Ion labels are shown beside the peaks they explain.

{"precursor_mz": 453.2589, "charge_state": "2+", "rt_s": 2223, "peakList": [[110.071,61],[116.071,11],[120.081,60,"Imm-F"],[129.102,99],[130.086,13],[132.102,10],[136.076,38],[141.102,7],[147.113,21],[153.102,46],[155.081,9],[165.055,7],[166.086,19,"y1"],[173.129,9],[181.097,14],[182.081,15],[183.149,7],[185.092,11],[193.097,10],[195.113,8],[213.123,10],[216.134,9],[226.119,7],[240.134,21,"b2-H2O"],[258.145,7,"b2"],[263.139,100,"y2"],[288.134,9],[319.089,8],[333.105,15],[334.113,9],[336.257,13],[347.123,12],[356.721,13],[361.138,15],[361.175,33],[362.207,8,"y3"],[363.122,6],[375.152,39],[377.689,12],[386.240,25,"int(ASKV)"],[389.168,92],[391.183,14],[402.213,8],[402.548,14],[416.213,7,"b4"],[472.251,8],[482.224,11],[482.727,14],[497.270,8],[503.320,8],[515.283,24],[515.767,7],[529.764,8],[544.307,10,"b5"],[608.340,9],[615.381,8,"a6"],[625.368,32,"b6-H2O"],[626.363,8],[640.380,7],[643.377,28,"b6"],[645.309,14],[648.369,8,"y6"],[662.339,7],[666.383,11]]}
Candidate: KEASKVPF (prob. 75%); KEKEKPF (prob. 25%)
Another sequence also explains some of the peaks.

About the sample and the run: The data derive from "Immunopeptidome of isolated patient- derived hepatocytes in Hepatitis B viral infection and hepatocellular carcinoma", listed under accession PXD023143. Origin (species): Homo sapiens. Sample conditions: extract: HLA-I bound peptides (immunoprecipitation). Digestion enzyme: none used. Spectra were acquired by HCD fragmentation; the instrument was Orbitrap Fusion Lumos.